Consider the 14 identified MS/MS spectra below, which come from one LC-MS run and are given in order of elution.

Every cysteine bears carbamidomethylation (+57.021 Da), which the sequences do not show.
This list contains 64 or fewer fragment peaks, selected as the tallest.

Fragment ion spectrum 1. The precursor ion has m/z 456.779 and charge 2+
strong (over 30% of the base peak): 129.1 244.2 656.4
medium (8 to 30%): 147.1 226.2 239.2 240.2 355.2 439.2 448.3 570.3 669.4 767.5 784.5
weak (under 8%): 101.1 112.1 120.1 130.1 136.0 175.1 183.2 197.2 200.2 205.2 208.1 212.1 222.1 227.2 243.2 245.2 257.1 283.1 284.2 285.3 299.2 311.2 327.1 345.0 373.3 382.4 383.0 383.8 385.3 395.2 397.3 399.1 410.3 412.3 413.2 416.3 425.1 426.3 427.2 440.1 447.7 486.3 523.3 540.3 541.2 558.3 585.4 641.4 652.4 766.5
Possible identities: {"KQAVIEPK": "99%"}
Labelled peaks: 101.1 -> a1 | 129.1 -> y1-H2O | 147.1 -> y1 | 226.2 -> y2-H2O | 239.2 -> b2-H2O | 240.2 -> b2-NH3 | 244.2 -> y2 | 257.1 -> b2 | 311.2 -> b3-NH3 | 355.2 -> y3-H2O | 373.3 -> y3 | 410.3 -> b4-NH3 | 427.2 -> b4 | 486.3 -> y4 | 523.3 -> b5-NH3 | 540.3 -> b5 | 585.4 -> y5 | 641.4 -> a6 | 652.4 -> b6-NH3 | 656.4 -> y6 | 669.4 -> b6 | 767.5 -> y7-NH3 | 784.5 -> y7

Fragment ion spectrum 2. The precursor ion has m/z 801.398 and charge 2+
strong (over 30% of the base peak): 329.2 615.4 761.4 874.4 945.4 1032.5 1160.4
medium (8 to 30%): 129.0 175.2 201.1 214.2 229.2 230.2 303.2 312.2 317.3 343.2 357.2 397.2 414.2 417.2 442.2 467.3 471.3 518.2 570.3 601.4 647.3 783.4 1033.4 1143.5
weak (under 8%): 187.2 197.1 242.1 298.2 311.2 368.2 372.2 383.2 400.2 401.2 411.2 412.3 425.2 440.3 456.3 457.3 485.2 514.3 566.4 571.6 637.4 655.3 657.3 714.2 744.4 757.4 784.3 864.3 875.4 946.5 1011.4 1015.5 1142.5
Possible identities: {"VNDLQSALNETNQR": "99%"}
Labelled peaks: 175.2 -> y1 | 197.1 -> b2-NH3 | 214.2 -> b2 | 303.2 -> y2 | 311.2 -> b3-H2O | 312.2 -> b3-NH3 | 329.2 -> b3 | 400.2 -> y3-NH3 | 414.2 -> a4 | 417.2 -> y3 | 425.2 -> b4-NH3 | 442.2 -> b4 | 518.2 -> y4 | 570.3 -> b5 | 637.4 -> y11 2+ | 647.3 -> y5 | 657.3 -> b6 | 744.4 -> y6-NH3 | 761.4 -> y6 | 874.4 -> y7 | 875.4 -> y7 isotope | 945.4 -> y8 | 946.5 -> y8 isotope | 1015.5 -> y9-NH3 | 1032.5 -> y9 | 1033.4 -> y9 isotope | 1142.5 -> y10-H2O | 1143.5 -> y10-NH3 | 1160.4 -> y10

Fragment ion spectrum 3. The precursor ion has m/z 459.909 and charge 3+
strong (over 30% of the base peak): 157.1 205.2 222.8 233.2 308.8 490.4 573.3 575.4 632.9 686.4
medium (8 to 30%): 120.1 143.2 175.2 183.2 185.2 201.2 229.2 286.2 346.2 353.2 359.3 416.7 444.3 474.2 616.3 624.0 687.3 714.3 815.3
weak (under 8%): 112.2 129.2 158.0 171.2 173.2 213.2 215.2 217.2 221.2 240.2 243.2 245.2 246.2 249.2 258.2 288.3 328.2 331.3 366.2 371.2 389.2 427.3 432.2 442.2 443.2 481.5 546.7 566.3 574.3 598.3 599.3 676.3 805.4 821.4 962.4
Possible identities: {"IDGIFTDGDLRR": "99%"}
Labelled peaks: 120.1 -> imm. F | 157.1 -> y1-H2O | 175.2 -> y1 | 201.2 -> a2 | 222.8 -> y3 2+ | 229.2 -> b2 | 258.2 -> a3 | 286.2 -> b3 | 308.8 -> y5 2+ | 331.3 -> y2 | 366.2 -> y6 2+ | 427.3 -> y3-NH3 | 444.3 -> y3 | 490.4 -> y8 2+ | 575.4 -> y10 2+ | 598.3 -> y5-H2O | 616.3 -> y5 | 624.0 -> y11-H2O 2+ | 632.9 -> y11 2+

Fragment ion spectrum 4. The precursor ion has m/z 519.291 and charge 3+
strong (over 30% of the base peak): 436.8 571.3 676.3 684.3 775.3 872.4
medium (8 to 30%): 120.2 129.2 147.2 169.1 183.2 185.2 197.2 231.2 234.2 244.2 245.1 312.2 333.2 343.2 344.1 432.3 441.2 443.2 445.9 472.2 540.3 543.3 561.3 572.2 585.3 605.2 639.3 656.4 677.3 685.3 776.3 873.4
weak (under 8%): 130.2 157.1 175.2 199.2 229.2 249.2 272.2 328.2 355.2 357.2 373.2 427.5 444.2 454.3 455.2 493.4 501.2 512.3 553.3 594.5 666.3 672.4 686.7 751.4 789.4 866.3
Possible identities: {"KDEVVLPVDEVVSK": "99%"}
Labelled peaks: 129.2 -> y1-H2O | 147.2 -> y1 | 234.2 -> y2 | 244.2 -> b2 | 333.2 -> y3 | 355.2 -> b3-H2O | 373.2 -> b3 | 432.3 -> y4 | 436.8 -> y8 2+ | 441.2 -> b8 2+ | 454.3 -> b4-H2O | 472.2 -> b4 | 493.4 -> y9 2+ | 553.3 -> b5-H2O | 561.3 -> y5 | 571.3 -> b5 | 572.2 -> b5 isotope | 656.4 -> a6 | 666.3 -> b6-H2O | 676.3 -> y6 | 677.3 -> y6 isotope | 684.3 -> b6 | 685.3 -> b6 isotope | 775.3 -> y7 | 776.3 -> y7 isotope | 872.4 -> y8 | 873.4 -> y8 isotope

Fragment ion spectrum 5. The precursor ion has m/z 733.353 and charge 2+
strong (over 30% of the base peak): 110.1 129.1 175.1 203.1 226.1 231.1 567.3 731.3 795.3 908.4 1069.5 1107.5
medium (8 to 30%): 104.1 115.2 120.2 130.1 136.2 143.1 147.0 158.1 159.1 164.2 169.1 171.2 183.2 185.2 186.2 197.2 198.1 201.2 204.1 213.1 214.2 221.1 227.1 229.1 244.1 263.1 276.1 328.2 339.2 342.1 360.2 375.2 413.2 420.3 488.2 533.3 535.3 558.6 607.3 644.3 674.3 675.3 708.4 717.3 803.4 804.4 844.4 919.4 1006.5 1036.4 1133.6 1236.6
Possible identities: {"MVETSDEWIVTR": "99%"}
Labelled peaks: 158.1 -> y1-NH3 | 175.1 -> y1 | 203.1 -> a2 | 213.1 -> b2-H2O | 231.1 -> b2 | 276.1 -> y2 | 342.1 -> b3-H2O | 360.2 -> b3 | 375.2 -> y3 | 488.2 -> y4 | 674.3 -> y5 | 803.4 -> y6

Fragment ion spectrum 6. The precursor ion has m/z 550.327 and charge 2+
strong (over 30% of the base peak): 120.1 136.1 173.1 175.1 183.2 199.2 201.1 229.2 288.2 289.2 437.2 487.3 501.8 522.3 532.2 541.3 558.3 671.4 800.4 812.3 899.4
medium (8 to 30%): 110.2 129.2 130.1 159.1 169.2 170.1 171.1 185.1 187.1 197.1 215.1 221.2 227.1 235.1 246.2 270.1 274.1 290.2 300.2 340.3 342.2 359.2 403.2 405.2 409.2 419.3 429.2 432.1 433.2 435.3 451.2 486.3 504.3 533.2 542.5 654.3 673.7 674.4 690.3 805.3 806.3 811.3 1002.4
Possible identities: {"SLVELAQLAR": "99%"}
Labelled peaks: 173.1 -> a2 | 175.1 -> y1 | 183.2 -> b2-H2O | 201.1 -> b2 | 246.2 -> y2 | 300.2 -> b3 | 342.2 -> y3-NH3 | 359.2 -> y3 | 429.2 -> b4 | 487.3 -> y4 | 541.3 -> p-H2O 2+ | 558.3 -> y5 | 671.4 -> y6 | 800.4 -> y7 | 899.4 -> y8

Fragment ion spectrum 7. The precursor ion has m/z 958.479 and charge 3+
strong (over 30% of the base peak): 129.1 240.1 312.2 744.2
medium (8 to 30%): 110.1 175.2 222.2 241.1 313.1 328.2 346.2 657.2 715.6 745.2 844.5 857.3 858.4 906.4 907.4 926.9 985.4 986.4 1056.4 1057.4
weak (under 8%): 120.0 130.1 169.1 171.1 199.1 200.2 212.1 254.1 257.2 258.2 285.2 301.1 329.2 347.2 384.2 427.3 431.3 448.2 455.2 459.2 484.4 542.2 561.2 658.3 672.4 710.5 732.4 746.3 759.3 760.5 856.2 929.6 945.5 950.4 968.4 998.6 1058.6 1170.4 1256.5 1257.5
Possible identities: {"EKPTFIYHFPASQASLAQISTEDHR": "99%"}
Labelled peaks: 110.1 -> imm. H | 120.0 -> imm. F | 175.2 -> y1 | 240.1 -> b2-H2O | 258.2 -> b2 | 312.2 -> y2 | 427.3 -> y3 | 657.2 -> y5 | 744.2 -> y6 | 745.2 -> y6 isotope | 857.3 -> y7 | 858.4 -> y7 isotope | 929.6 -> y17 2+ | 968.4 -> y8-NH3 | 985.4 -> y8 | 986.4 -> y8 isotope | 1056.4 -> y9 | 1256.5 -> y11 | 1257.5 -> y11 isotope

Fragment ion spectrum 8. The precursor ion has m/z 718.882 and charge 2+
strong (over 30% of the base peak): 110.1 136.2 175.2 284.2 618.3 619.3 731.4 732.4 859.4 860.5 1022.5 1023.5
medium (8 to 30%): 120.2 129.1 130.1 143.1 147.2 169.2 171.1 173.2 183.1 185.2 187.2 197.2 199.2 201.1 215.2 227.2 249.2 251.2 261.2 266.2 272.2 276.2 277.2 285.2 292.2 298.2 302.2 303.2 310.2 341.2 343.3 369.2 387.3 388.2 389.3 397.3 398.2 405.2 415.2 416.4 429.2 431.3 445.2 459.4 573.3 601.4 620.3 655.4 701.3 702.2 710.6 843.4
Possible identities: {"LSTLYQLPSMQR": "99%"}
Labelled peaks: 136.2 -> imm. Y | 173.2 -> a2 | 175.2 -> y1 | 183.1 -> b2-H2O | 201.1 -> b2 | 284.2 -> b3-H2O | 302.2 -> b3 | 303.2 -> y2 | 387.3 -> a4 | 397.3 -> b4-H2O | 415.2 -> b4 | 618.3 -> y5 | 731.4 -> y6 | 859.4 -> y7 | 1022.5 -> y8

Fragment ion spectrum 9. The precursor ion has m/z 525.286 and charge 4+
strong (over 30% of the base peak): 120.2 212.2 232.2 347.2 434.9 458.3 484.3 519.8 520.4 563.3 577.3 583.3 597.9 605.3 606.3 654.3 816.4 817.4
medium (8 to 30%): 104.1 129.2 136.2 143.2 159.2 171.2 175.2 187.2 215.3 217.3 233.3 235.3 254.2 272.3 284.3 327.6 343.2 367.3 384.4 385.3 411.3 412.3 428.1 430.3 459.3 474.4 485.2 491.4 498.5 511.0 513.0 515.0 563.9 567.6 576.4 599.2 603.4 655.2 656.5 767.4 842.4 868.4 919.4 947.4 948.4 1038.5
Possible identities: {"M[+15.9949]ILCAIAGGLITTLFNFAR": "99%"}
Labelled peaks: 120.2 -> imm. F | 175.2 -> y1 | 254.2 -> y4 2+ | 327.6 -> y5 2+ | 384.4 -> y6 2+ | 434.9 -> y7 2+ | 605.3 -> b5 | 606.3 -> b5 isotope | 654.3 -> y5 | 767.4 -> y6 | 868.4 -> y7 | 919.4 -> y17 2+

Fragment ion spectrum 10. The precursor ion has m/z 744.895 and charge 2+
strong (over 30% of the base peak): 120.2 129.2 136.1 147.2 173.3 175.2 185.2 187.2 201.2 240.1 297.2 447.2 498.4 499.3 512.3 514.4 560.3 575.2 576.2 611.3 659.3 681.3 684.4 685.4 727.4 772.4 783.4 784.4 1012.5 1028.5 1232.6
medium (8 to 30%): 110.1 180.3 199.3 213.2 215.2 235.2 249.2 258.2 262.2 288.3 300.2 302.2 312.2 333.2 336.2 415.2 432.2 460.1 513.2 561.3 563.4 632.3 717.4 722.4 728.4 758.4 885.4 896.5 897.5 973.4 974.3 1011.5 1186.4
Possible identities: {"EQGYDLVWPIIR": "99%"}
Labelled peaks: 136.1 -> imm. Y | 175.2 -> y1 | 240.1 -> b2-H2O | 258.2 -> b2 | 288.3 -> y2 | 297.2 -> b3-H2O | 460.1 -> b4-H2O | 498.4 -> y4 | 575.2 -> b5-H2O | 684.4 -> y5 | 783.4 -> y6 | 896.5 -> y7 | 973.4 -> b8-H2O | 974.3 -> b8-NH3 | 1011.5 -> y8

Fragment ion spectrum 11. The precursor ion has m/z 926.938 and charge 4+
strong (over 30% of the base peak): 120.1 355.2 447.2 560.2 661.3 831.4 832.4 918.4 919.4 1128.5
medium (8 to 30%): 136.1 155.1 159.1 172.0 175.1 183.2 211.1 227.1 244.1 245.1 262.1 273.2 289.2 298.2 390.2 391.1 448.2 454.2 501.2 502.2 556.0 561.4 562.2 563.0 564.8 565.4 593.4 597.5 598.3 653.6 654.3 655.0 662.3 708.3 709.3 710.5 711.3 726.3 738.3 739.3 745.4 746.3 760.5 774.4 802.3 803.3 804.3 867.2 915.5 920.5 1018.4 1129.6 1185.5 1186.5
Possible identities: {"GNTPEQVPEHM[+15.9949]ASLWGDYTFNEGPLSGLTLGTGGR": "90%"}
Labelled peaks: 120.1 -> imm. F | 136.1 -> imm. Y | 159.1 -> imm. W | 172.0 -> b2 | 175.1 -> y1 | 273.2 -> b3 | 289.2 -> y3 | 390.2 -> y4 | 447.2 -> y5 | 448.2 -> y5 isotope | 560.2 -> y6 | 561.4 -> y6 isotope | 564.8 -> y12 2+ | 593.4 -> y13 2+ | 654.3 -> b12 2+ | 661.3 -> y7 | 662.3 -> y7 isotope | 708.3 -> b7-H2O | 726.3 -> b7 | 774.4 -> y8 | 831.4 -> y9 | 832.4 -> y9 isotope | 918.4 -> y10 | 919.4 -> y10 isotope | 1128.5 -> y12 | 1129.6 -> y12 isotope | 1185.5 -> y13 | 1186.5 -> y13 isotope

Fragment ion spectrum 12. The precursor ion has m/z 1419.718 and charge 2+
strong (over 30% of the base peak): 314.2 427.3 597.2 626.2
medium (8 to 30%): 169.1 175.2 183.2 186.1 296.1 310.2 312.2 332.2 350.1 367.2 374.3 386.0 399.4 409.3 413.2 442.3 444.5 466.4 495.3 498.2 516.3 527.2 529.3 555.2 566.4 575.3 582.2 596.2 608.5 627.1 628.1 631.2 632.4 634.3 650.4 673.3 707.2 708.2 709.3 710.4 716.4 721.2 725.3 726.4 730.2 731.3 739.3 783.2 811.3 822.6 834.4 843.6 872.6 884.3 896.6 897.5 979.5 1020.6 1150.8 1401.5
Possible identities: {"SILILGAGPIVIGQACEFDYSGAQACK": "90%"}
Labelled peaks: 296.1 -> b3-H2O | 314.2 -> b3 | 427.3 -> b4 | 597.2 -> b6 | 634.3 -> y6 | 650.4 -> b7-H2O | 707.2 -> b8-H2O | 721.2 -> y7 | 725.3 -> b8 | 822.6 -> b9 | 884.3 -> y8

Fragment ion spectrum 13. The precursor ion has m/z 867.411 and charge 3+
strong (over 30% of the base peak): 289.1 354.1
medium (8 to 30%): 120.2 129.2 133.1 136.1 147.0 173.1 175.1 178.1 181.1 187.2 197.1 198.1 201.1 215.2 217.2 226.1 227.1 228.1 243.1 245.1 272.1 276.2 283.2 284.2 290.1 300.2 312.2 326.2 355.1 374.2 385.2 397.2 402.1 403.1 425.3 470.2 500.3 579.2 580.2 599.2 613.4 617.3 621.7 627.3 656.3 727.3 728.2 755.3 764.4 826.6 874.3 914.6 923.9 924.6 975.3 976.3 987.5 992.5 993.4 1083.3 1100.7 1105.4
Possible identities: {"CQIPQGAPFFGEYLNNFFSAHR": "99%"}
Labelled peaks: 120.2 -> imm. F | 133.1 -> a1 | 136.1 -> imm. Y | 175.1 -> y1 | 272.1 -> b2-NH3 | 289.1 -> b2 | 312.2 -> y2 | 385.2 -> b3-NH3 | 402.1 -> b3 | 470.2 -> y4 | 617.3 -> y5 | 627.3 -> b5 | 656.3 -> a6 | 755.3 -> b7 | 764.4 -> y6 | 923.9 -> y15 2+ | 987.5 -> y17 2+ | 992.5 -> y8 or b17 2+ | 1105.4 -> y9

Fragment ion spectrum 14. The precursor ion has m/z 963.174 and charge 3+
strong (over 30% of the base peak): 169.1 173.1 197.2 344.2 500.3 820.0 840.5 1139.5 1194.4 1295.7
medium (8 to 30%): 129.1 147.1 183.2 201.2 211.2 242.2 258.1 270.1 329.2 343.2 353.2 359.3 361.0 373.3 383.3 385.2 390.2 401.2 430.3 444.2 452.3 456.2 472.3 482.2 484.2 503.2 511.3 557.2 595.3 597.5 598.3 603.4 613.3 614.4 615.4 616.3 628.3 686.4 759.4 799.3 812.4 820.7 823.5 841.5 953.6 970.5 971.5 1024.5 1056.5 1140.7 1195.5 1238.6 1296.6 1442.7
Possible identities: {"EACPLGLAPTSSTTATLVM[+15.9949]GDALAVALLK": "90%"}
Labelled peaks: 129.1 -> y1-H2O | 147.1 -> y1 | 173.1 -> a2 | 201.2 -> b2 | 242.2 -> y2-H2O | 361.0 -> b3 | 373.3 -> y3 | 444.2 -> y4 | 628.3 -> b6 | 812.4 -> b8 | 953.6 -> y10-NH3 | 970.5 -> y10

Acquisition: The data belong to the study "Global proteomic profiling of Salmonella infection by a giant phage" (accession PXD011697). organism=Salmonella phage SPN3US. Sample details: material: cells; medium: M9CA medium with glucose. The digest was prepared with trypsin. Spectrometer: Orbitrap Fusion Lumos. Low-resolution MS/MS; allow 0.5 m/z on fragment masses.